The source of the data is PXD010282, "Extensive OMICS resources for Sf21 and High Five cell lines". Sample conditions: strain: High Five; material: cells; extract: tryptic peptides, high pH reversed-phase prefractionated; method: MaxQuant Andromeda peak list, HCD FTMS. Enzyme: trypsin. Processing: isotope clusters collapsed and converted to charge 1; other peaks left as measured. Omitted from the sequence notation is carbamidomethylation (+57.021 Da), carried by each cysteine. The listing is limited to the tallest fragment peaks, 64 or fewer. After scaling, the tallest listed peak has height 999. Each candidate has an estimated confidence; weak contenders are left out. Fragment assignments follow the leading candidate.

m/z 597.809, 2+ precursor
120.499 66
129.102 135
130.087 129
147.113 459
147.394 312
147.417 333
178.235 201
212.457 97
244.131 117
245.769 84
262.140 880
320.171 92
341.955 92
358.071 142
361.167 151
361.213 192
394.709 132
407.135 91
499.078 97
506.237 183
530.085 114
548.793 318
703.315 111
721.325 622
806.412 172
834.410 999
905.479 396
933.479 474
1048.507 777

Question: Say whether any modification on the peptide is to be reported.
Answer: No, there is none to report.

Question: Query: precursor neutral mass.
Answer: A neutral mass of 1193.603 Da follows from (m/z − 1.00728) × 2.

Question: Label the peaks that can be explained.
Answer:
| m/z | ion |
|---|---|
| 129.102 | y1-H2O |
| 130.087 | y1-NH3 |
| 147.113 | y1 |
| 244.131 | y2-H2O |
| 262.140 | y2 |
| 320.171 | b2 |
| 361.167 | b6^2 |
| 506.237 | b4 |
| 703.315 | b6-H2O |
| 721.325 | b6 |
| 806.412 | a7 |
| 834.410 | b7 |
| 905.479 | a8 |
| 933.479 | b8 |
| 1048.507 | b9 |

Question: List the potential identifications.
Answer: YRADQSIVDK
Estimated probability: 99%

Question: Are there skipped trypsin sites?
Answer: Yes: after R2 (1 in all).

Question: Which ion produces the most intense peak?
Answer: Assignment for m/z 834.410: b7, i.e. the first 7 residues (YRADQSI), charge 1+.

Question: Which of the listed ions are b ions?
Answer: b2, b4, b6, b7, b8 and b9.